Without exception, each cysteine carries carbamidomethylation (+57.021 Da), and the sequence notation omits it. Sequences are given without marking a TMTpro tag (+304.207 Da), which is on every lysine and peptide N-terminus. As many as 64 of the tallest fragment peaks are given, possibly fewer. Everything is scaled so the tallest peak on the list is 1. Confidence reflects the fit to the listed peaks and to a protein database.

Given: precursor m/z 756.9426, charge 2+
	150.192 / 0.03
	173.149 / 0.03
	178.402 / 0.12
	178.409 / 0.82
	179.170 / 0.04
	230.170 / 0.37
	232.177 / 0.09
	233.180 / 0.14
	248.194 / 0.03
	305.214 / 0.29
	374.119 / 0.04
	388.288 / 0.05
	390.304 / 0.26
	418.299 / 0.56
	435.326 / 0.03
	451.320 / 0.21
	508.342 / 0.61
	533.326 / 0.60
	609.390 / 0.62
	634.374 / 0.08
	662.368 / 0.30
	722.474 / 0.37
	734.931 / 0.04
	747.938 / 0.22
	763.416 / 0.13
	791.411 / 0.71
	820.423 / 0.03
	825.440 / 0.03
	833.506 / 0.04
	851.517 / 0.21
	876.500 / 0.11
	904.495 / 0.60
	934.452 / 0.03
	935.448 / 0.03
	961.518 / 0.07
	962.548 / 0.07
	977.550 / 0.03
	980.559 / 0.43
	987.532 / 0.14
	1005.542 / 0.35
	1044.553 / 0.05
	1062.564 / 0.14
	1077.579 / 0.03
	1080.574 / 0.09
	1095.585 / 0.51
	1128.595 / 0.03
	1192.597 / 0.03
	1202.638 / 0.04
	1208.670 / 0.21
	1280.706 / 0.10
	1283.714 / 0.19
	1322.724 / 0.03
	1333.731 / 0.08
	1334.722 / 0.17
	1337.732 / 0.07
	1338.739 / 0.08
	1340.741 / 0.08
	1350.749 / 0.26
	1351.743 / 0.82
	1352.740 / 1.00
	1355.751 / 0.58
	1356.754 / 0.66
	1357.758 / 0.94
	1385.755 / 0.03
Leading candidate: IDEELTGK, probability 99%
Modified residues: only the fixed ones
Formula: C54[13C]14H115N11[15N]4O22
Theoretical neutral mass: 1511.8692 Da
Intensity explained: 51%
Fragment matches: 791.411 (b(4)); 609.390 (y(3)); 508.342 (y(2)); 533.326 (b(2)); 904.495 (b(5)); 418.299 (b(1)); 1095.585 (y(7)); 980.559 (y(6)); 722.474 (y(4)); 1005.542 (b(6)); 662.368 (b(3)); 305.214 (cleaved tag); 390.304 (a(1)); 747.938 (prec-H2O++); 451.320 (y(1)); 851.517 (y(5)); 1062.564 (b(7)); 987.532 (b(6)-H2O); 763.416 (a(4)); 876.500 (a(5)); 634.374 (a(3)); 962.548 (y(6)-H2O); 1044.553 (b(7)-H2O); 833.506 (y(5)-H2O); 374.119 (DEE internal); 977.550 (a(6)); 1077.579 (y(7)-H2O)

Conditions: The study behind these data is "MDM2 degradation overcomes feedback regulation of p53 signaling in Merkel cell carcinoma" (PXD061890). Organism(s): Homo sapiens. Proteolytic enzyme: trypsin. How were the spectra acquired? On Orbitrap Fusion Lumos, using HCD.